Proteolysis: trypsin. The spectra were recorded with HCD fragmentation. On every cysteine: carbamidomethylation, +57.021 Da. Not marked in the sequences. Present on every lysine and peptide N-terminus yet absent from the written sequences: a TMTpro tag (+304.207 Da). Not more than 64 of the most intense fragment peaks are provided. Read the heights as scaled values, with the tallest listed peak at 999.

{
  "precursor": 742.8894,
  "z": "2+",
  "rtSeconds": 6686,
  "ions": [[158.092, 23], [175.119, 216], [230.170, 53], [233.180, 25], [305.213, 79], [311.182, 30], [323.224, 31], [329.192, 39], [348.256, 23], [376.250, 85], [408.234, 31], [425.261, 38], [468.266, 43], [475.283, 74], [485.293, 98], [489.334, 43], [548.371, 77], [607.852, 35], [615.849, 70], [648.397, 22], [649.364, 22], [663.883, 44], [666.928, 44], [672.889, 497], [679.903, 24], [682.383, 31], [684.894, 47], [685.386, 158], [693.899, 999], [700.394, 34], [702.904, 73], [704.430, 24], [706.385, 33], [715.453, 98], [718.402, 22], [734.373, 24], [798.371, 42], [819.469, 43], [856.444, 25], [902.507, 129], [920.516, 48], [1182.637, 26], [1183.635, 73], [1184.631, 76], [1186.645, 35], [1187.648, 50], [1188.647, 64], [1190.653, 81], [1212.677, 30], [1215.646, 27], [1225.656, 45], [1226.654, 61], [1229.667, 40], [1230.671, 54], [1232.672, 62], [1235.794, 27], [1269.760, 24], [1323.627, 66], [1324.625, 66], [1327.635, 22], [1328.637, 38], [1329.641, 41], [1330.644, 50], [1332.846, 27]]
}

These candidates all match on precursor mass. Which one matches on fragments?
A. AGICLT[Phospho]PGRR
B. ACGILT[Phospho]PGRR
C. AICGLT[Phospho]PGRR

Result: C, AICGLT[Phospho]PGRR. A count of matched b and y ions gives 5 for A, 5 for B and 7 for C.

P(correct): 99%
Peak assignments: y1 = 175.119 | y4 = 485.293 | b1 = 376.250 | b2 = 489.334 | b3 = 649.364 | b4 = 706.385 | b5 = 819.469 | y1-NH3 = 158.092 | y4-NH3 = 468.266 | b6-H3PO4 = 902.507 | b9-H3PO4 = 1212.677 | a1 = 348.256 | prec-H3PO4^2 = 693.899 | prec-NH3^2 = 734.373 | internal PGR = 311.182 | tag ion = 305.213